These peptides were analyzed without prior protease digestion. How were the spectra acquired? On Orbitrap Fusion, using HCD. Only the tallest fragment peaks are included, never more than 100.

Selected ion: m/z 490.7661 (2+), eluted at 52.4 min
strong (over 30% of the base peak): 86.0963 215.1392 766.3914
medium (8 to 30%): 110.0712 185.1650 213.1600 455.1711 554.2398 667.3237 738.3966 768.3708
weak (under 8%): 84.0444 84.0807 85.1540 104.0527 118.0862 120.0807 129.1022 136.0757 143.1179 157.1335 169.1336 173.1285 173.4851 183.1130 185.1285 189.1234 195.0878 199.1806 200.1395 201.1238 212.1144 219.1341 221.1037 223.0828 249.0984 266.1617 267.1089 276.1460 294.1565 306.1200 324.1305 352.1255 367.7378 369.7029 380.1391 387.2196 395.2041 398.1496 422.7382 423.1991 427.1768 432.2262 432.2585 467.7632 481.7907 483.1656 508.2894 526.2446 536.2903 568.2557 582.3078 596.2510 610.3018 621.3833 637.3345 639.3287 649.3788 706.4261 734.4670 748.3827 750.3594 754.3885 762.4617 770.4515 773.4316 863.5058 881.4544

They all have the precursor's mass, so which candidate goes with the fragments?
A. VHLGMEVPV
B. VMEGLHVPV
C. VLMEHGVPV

Selected: C, VLMEHGVPV. b and y ions with a match: 6 for A, 7 for B and 11 for C.

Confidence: almost certain
Fragment assignments: {"y2": 215.1392, "b7": 766.3914, "imm(L/I)": 86.0963, "b6": 667.3237, "a2": 185.1650, "imm(H)": 110.0712, "y7": 768.3708, "b2": 213.1600, "a7": 738.3966, "int(MEHG)": 455.1711, "int(HG)": 195.0878, "y1": 118.0862, "int(EHG)": 324.1305, "b8^2+": 432.2262, "int(HGV)": 294.1565, "a6": 639.3287, "y8": 881.4544, "int(EH)": 267.1089, "int(MEH)": 398.1496, "int(EH-H2O)": 249.0984, "int(EHGV)": 423.1991, "b5": 610.3018, "imm(M)": 104.0527, "a5": 582.3078, "int(MEH-H2O)": 380.1391, "int(EHG-H2O)": 306.1200, "imm(E-H2O)": 84.0444, "b7-H2O": 748.3827, "y6": 637.3345, "y5": 508.2894, "y7-H2O": 750.3594}